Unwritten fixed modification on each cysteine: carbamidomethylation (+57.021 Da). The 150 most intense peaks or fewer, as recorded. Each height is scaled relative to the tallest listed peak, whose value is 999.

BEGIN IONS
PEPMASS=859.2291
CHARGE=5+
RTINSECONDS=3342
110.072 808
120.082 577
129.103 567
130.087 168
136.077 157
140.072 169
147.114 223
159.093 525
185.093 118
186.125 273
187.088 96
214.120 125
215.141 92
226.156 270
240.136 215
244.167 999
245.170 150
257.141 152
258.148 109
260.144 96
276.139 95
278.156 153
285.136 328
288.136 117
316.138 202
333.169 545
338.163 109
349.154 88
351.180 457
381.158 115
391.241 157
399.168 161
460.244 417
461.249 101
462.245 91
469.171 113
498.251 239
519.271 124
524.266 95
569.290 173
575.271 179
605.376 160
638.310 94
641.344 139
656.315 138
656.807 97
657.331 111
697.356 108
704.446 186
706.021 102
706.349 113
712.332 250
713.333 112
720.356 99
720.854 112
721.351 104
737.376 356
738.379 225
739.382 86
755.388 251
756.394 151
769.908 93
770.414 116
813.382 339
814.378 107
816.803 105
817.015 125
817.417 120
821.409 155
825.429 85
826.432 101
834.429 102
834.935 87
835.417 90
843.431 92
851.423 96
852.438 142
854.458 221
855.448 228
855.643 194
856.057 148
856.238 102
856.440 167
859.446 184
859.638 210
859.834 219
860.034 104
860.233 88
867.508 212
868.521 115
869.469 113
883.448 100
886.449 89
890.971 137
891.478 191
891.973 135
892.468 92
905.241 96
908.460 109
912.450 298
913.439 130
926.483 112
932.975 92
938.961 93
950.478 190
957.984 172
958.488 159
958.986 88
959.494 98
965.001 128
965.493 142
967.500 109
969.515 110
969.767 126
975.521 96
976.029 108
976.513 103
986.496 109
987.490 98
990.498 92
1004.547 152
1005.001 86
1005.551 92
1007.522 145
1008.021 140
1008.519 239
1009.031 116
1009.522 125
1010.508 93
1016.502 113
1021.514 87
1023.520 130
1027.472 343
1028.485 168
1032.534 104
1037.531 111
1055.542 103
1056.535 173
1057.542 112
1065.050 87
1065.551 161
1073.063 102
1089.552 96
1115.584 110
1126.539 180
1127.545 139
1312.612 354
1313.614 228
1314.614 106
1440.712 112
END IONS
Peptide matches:
* NVHFASVVNSFIEKENYHYVTILM(ox)KGEVDVTHDSEPK (99%)
Elemental formula: C192H291N49O61S
Calculated monoisotopic mass: 4291.0896 Da
Mass error: +4.5 ppm
Explained intensity: 58%
Bond coverage: 24 of 36
Source protein: Nucleotide triphosphate diphosphatase NUDT15 (NUDT15, Q9NV35)
Residues: 74-110
Species: Homo sapiens
Neutral mass: 4291.109 Da
Marked peaks:
immonium H	110.07
immonium F	120.08
y1-H2O	129.10
y1-NH3	130.09
immonium Y	136.08
y1	147.11
a2	186.13
b2	214.12
internal TI	215.14
y2-H2O	226.16
internal EK-H2O	240.14
y2	244.17
y2 isotope	245.17
internal HF-CO	257.14
internal EK	258.15
b5-H2O 2+	276.14
internal HF	285.14
y5 2+	288.14
b3-H2O	333.17
internal NSF	349.15
b3	351.18
y4	460.24
y4 isotope	461.25
internal HDSE	469.17
b4	498.25
b10-H2O 2+	519.27
b5	569.29
y5	575.27
b6-H2O	638.31
b6	656.32
y12 2+	656.81
b18 3+	706.02
b18 3+ isotope	706.35
y6	712.33
y6 isotope	713.33
y13 2+	720.85
y13 2+ isotope	721.35
b7-H2O	737.38
b7-H2O isotope	738.38
b7-H2O 2nd isotope	739.38
b7	755.39
b7 isotope	756.39
y7	813.38
y7 isotope	814.38
b15 2+	851.42
b8	854.46
precursor-H2O 5+	855.64
b16 2+	908.46
y8	912.45
b9-H2O	950.48
y17 2+	957.98
y17 2+ isotope	958.49
y17 2+ 2nd isotope	958.99
y17 2+ 3rd isotope	959.49
y18-CH4SO 2+	975.52
y18-CH4SO 2+ isotope	976.03
y18 2+	1007.52
y18 2+ isotope	1008.02
y18 2+ 2nd isotope	1008.52
y9	1027.47
b10-H2O	1037.53
b10	1055.54
y10	1126.54
y10 isotope	1127.55
y12	1312.61
y12 isotope	1313.61
y12 2nd isotope	1314.61
y13	1440.71

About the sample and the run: Species sampled: Homo sapiens. Digested with trypsin. Fragmentation was done with HCD.